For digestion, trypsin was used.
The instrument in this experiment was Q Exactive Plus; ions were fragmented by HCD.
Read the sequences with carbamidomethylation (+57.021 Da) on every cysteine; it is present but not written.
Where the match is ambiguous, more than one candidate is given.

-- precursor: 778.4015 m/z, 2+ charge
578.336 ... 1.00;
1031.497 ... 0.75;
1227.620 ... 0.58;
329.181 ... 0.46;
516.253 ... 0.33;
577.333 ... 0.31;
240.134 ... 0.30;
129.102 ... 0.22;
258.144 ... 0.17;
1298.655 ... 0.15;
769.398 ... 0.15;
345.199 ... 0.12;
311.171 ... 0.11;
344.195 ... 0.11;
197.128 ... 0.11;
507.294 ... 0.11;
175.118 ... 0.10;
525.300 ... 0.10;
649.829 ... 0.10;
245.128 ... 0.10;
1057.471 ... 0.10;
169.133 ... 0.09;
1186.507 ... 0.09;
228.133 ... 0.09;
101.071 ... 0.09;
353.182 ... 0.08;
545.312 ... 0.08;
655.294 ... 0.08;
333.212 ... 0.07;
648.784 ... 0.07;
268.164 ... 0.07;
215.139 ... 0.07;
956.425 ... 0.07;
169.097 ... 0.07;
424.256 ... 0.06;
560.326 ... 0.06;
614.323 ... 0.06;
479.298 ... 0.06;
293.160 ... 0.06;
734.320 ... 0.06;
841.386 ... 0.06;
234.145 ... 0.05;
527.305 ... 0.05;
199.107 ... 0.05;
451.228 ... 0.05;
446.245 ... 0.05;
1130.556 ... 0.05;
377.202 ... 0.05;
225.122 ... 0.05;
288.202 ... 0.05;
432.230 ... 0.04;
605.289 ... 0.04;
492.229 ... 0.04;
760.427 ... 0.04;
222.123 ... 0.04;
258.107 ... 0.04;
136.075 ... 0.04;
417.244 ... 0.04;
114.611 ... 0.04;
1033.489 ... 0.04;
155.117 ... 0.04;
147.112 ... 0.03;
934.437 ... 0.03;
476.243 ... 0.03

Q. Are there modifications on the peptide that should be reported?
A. No, none.

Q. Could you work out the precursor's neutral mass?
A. Computed: 1554.788 Da. Method: (m/z − 1.00728) × 2.

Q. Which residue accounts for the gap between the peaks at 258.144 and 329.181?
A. The match is alanine (A): gap 71.037, residue mass 71.037.

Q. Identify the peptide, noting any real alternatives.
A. {"EKAPVPTVEEATER": 0.99}

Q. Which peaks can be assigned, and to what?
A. 169.097 (int. AP), 169.133 (int. PV-CO), 175.118 (y1), 197.128 (int. PV), 199.107 (int. PT), 240.134 (b2-H2O), 258.144 (b2), 268.164 (int. APV), 311.171 (b3-H2O), 329.181 (b3), 476.243 (y4), 507.294 (b5-H2O), 516.253 (y9++), 525.300 (b5), 605.289 (y5), 614.323 (y11++), 649.829 (y12++), 734.320 (y6), 769.398 (p-H2O++), 934.437 (y8), 1031.497 (y9), 1130.556 (y10), 1227.620 (y11), 1298.655 (y12)
Probable co-eluting peptide: ELQETDSVYDTEK (2+), giving 147.112 (y1), 377.202 (y3), 492.229 (y4), 655.294 (y5), 841.386 (y7), 1057.471 (y9), 1186.507 (y10)